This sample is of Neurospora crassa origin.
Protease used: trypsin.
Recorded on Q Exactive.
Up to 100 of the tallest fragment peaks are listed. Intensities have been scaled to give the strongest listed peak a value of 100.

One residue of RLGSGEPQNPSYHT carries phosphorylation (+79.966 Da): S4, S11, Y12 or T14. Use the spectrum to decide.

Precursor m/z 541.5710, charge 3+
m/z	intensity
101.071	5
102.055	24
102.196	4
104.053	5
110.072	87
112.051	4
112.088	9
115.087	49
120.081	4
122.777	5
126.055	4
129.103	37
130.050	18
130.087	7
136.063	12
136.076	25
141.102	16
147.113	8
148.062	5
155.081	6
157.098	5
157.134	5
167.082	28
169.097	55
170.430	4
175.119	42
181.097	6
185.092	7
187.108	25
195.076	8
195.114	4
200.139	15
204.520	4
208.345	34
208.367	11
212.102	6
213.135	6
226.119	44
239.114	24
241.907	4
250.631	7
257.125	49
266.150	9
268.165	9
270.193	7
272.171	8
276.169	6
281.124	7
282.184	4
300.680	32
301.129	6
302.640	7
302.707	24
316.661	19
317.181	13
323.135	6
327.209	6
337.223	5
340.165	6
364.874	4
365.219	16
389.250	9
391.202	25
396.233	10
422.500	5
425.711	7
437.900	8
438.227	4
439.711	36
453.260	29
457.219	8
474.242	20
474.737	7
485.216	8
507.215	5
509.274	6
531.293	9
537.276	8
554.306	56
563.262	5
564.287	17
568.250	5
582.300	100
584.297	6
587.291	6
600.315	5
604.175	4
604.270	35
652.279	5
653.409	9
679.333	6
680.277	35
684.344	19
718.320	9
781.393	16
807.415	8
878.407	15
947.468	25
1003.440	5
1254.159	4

S4 bears the modification, and the peptide is RLGS(ph)GEPQNPSYHT. y5 at 604.270, b6 at 680.277 and y6 at 718.320: consistent with S4, not with S11. Placement on S4 fits y5 at 604.270, b6 at 680.277 and y6 at 718.320; placement on Y12 does not. Ion(s) y2 at 257.125, y5 at 604.270 and b6 at 680.277: match for S4, no match for T14.

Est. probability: 99%
Peak labels: 101.071: immonium Q | 102.055: y1-H2O | 110.072: immonium H | 112.088: immonium R-NH3 | 136.076: immonium Y | 239.114: y2-H2O | 257.125: y2 | 270.193: b2 | 302.640: y5^2+ | 327.209: b3 | 396.233: b4-H3PO4 | 453.260: b5-H3PO4 | 485.216: internal PSYH | 507.215: y4 | 582.300: b6-H3PO4 | 604.270: y5 | 652.279: a6 | 680.277: b6 | 718.320: y6 | 807.415: b8-H3PO4